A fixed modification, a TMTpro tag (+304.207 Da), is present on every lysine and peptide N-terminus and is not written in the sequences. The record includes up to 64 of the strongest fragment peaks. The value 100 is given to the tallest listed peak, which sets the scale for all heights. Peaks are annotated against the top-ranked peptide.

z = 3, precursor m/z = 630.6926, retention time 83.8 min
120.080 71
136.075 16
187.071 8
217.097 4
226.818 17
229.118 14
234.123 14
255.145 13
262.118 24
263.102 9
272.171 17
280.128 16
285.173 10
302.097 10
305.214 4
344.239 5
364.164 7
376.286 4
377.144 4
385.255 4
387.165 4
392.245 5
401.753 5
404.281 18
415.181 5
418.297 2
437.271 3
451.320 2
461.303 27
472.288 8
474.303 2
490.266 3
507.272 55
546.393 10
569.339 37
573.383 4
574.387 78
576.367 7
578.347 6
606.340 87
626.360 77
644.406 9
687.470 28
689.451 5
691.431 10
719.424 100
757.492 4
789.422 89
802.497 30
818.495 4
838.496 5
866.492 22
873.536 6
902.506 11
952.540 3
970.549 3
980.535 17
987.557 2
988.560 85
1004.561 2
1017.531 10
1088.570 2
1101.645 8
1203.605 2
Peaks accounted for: 272.171 is y2, 385.255 is y3, 472.288 is y4, 569.339 is y5, 285.173 is y5(2+), 626.360 is y6, 789.422 is y7, 902.506 is y8, 1017.531 is y9, 1088.570 is y10, 1203.605 is y11, 404.281 is b1, 461.303 is b2, 574.387 is b3, 687.470 is b4, 802.497 is b5, 873.536 is b6, 988.560 is b7, 1101.645 is b8, 255.145 is y2-NH3, 970.549 is b7-H2O, 376.286 is a1, 546.393 is a3, 187.071 is internal-DA, 229.118 is internal-LD, 302.097 is internal-DAD, 415.181 is internal-LDAD, 136.075 is immonium Y, 305.214 is whole tag
Hits:
1. VGLLDADIYGPSIPR, 99%
Formula: C80[13C]7H141N19[15N]2O25; Precursor error: -1.2 ppm; From protein: Iron-sulfur cluster carrier protein (mrp, Q6MNU8); Protein positions: 49-63; Observed mass: 1889.056 Da; Residues whose order the peaks leave open: P14-R15
Likely co-fragmented peptide: LTGLEGEQLGIVSLR [z=3] - 474.303 is y4, 576.367 is b3, 644.406 is y6, 689.451 is b4, 757.492 is y7, 818.495 is b5, 1004.561 is b7

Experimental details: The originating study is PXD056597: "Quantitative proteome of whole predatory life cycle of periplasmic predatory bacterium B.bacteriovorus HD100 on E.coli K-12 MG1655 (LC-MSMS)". The sample was obtained from Bdellovibrio bacteriovorus HD100. Sample conditions: strain: HD100 and K-12 MG1655; material: cell pellet; genotype: wild type; medium: Ca/HEPES buffer. The peptides come from proteins digested with trypsin. Data were collected on Orbitrap Fusion Lumos.